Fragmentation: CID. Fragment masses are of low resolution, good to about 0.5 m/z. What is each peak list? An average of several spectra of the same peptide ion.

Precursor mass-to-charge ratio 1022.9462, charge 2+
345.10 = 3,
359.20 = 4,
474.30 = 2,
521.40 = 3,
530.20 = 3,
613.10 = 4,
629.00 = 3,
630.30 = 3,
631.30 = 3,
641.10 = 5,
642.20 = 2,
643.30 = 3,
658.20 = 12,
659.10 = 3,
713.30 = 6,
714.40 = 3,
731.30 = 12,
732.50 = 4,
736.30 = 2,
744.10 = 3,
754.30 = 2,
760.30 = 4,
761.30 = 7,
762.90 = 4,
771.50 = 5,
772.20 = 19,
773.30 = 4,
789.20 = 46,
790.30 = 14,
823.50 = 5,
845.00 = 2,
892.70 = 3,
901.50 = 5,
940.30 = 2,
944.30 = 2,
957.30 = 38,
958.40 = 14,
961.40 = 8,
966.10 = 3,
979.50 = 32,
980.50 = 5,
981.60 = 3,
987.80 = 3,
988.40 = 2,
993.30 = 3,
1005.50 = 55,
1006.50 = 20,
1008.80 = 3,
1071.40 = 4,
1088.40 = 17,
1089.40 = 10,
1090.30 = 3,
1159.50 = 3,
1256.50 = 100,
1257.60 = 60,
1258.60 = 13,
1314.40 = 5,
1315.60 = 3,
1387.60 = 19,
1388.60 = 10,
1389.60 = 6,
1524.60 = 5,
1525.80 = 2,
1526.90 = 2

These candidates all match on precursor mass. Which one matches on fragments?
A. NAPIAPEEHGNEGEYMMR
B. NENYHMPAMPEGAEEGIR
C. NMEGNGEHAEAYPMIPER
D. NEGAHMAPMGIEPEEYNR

The answer is B.

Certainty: 99%
What each peak is: 345.10 y3, 474.30 y4, 630.30 a5, 641.10 b5-NH3, 642.20 b5-NH3 isotope, 658.20 b5, 659.10 b5 isotope, 713.30 y7-H2O, 714.40 y7-H2O isotope, 731.30 y7, 761.30 a6, 762.90 y14^2+, 772.20 b6-NH3, 773.30 b6-NH3 isotope, 789.20 b6, 790.30 b6 isotope, 901.50 y16^2+, 940.30 b8-NH3, 957.30 b8 or y9, 1088.40 y10, 1089.40 y10 isotope, 1159.50 y11, 1256.50 y12, 1257.60 y12 isotope, 1314.40 b11, 1315.60 b11 isotope, 1387.60 y13, 1388.60 y13 isotope, 1524.60 y14